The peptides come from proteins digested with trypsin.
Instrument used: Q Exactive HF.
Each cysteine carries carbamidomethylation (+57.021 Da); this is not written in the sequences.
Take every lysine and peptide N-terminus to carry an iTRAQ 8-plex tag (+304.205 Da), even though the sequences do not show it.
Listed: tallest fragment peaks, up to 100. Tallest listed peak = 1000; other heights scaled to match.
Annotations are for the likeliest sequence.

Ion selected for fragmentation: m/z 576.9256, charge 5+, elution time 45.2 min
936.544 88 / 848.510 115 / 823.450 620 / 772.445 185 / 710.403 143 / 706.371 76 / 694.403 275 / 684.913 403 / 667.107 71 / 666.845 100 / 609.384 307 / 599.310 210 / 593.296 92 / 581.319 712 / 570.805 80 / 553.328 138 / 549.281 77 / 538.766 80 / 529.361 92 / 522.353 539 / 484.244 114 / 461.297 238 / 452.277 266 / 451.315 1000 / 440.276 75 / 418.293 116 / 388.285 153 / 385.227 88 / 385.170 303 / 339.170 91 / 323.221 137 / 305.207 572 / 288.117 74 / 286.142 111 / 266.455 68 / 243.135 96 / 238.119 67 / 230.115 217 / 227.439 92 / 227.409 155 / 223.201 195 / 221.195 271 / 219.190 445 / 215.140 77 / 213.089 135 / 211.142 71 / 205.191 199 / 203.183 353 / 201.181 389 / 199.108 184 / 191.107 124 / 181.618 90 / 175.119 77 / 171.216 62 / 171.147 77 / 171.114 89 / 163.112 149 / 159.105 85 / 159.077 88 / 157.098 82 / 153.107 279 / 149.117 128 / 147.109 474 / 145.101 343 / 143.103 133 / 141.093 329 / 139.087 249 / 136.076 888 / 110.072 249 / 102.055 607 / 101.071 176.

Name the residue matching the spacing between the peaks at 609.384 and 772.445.
A residue mass of 163.063, that of tyrosine (Y), matches the observed gap of 163.061.

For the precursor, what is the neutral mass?
Evaluating 5 × (m/z − 1.00728) gives 2879.592 Da.

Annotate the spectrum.
451.315: y(1) +K, 522.353: y(2) +A, 609.384: y(3) +S, 772.445: y(4) +Y, 452.277: b(1) +F, 581.319: b(2) +E, 694.403: b(3) +L, 823.450: b(4) +E, 684.913: b(6)²⁺ +LK, 553.328: a(2), 288.117: int(TGE), 385.170: int(PTGE), 101.071: imm Q, 102.055: imm E, 136.076: imm Y

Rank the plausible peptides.
FELELKPTGEVEQYSAK (prob. 99%)

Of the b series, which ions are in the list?
b1, b2, b3, b4 and b6.